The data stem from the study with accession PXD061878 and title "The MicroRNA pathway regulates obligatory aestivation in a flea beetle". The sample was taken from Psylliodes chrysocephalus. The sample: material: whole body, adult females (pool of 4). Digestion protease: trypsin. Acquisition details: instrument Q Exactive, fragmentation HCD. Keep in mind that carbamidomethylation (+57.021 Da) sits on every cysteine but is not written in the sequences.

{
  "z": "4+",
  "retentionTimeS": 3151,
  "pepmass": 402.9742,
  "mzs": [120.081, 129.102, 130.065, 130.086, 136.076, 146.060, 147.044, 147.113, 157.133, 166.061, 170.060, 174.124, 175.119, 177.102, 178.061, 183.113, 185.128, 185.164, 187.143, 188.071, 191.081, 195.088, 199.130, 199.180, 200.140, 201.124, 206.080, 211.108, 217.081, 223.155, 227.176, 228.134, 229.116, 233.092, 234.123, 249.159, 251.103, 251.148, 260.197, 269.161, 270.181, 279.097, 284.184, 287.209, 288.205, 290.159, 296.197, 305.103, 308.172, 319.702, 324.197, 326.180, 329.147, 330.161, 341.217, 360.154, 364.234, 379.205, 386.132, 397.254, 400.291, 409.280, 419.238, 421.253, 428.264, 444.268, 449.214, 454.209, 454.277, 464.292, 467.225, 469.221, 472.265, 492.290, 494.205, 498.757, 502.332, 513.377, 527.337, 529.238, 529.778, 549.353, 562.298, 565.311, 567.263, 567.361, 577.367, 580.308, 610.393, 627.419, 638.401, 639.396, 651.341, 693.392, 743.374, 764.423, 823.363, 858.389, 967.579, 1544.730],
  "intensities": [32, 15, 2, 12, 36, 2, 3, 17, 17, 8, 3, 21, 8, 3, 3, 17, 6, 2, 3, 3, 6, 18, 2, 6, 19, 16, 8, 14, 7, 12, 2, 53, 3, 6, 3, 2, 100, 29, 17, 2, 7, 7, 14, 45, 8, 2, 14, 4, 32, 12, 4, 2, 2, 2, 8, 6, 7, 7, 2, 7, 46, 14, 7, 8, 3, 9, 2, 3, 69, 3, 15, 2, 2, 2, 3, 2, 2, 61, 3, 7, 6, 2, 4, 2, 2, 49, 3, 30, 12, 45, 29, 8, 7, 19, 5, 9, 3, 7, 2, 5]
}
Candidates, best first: {"DYIHITDLAIGHLK": "99%"}
Calculated monoisotopic mass: 1607.8671 Da
Error: +0.3 ppm
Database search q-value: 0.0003
Protein match: UDP-glucose 4-epimerase (PSYICH_LOCUS11013, A0A9P0D273)
Protein positions: 277-290
Annotation: {"y_1-H2O": 129.102, "y_1-NH3": 130.086, "immonium Y": 136.076, "y_1": 147.113, "y_3 2+": 199.130, "a_2": 251.103, "y_2": 260.197, "b_2": 279.097, "y_5 2+": 284.184, "int. IGH": 308.172, "y_6 2+": 319.702, "int. IHI": 364.234, "int. AIGH": 379.205, "y_3": 397.254, "int. IGHL": 421.253, "y_12 3+": 444.268, "y_4": 454.277, "int. HITD": 467.225, "b_4": 529.238, "y_5": 567.361, "y_6": 638.401, "b_6": 743.374, "b_7": 858.389}